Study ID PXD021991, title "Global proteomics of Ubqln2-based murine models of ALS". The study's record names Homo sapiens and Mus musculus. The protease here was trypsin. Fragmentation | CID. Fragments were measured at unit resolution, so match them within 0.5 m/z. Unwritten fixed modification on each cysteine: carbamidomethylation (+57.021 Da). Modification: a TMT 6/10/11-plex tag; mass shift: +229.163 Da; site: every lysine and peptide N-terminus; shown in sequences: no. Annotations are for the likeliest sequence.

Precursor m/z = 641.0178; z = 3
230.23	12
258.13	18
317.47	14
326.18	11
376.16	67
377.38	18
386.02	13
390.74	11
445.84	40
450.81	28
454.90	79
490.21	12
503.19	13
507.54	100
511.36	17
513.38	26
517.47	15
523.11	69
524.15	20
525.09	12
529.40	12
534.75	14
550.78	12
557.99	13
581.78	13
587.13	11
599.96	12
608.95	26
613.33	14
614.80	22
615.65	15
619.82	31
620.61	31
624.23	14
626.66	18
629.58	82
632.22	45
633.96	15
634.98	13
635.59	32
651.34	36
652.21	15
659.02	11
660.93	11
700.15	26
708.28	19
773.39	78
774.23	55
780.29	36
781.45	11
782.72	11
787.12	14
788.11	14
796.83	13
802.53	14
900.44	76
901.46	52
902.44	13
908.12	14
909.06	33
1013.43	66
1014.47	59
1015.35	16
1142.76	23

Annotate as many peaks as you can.
326.18 [y3^2] | 376.16 [y1] | 390.74 [y4^2] | 450.81 [b6^2] | 454.90 [y5^2] | 507.54 [b7^2] | 511.36 [y6^2] | 523.11 [y2] | 524.15 [y2 isotope] | 651.34 [y3] | 652.21 [y3 isotope] | 660.93 [y9^2] | 773.39 [b11^2] | 780.29 [y4] | 781.45 [y4 isotope] | 900.44 [b6] | 901.46 [b6 isotope] | 1013.43 [b7]

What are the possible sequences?
EELEGLIQEQM(ox)K
Estimated probability: 99%

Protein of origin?
Beta-adducin (ADD2, P35612, Homo sapiens), residues 65 to 76 (shared; other genes: 1).